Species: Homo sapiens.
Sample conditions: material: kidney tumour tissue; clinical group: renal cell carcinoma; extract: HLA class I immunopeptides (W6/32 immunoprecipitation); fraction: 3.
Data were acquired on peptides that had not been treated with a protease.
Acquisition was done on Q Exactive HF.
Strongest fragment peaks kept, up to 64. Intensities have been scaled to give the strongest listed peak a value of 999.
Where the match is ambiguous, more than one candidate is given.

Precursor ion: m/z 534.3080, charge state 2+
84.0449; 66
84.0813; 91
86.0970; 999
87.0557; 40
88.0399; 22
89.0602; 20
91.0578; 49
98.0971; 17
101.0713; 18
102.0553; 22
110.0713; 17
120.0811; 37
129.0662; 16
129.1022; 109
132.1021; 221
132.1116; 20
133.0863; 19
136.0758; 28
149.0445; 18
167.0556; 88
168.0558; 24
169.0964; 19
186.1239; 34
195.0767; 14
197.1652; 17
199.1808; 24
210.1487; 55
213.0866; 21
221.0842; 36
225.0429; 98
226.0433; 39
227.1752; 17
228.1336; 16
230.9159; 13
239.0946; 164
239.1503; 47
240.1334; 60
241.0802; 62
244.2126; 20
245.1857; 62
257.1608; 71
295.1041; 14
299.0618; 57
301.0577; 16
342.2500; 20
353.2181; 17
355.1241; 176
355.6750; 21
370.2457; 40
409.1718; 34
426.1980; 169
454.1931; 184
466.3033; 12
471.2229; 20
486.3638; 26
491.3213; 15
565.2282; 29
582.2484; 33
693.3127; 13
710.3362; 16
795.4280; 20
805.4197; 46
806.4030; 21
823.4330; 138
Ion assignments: 132.10: y1 | 245.19: y2 | 486.36: y4 | 241.08: b2 | 355.12: b3 | 454.19: b4 | 582.25: b5 | 710.34: b6 | 355.68: b6(2+) | 823.43: b7 | 227.18: y2-H2O | 565.23: b5-NH3 | 693.31: b6-NH3 | 805.42: b7-H2O | 806.40: b7-NH3 | 84.04: a1 | 213.09: a2 | 426.20: a4 | 228.13: internal-VQ | 257.16: internal-QK | 370.25: internal-QKI | 84.08: immonium K-NH3 | 86.10: immonium L/I | 87.06: immonium N | 101.07: immonium Q | 102.06: immonium E
Match: [Gln->pyro-Glu]-QENVQKIIL (0.99)
Formula: C48H82N12O15 | Precursor mass error: -0.8 ppm | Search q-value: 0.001 | Protein: Guanine nucleotide exchange factor C9orf72 (C9orf72, Q96LT7) | Organism: Homo sapiens | Precursor neutral mass: 1066.601 Da | Order taken from the database: Q1-E2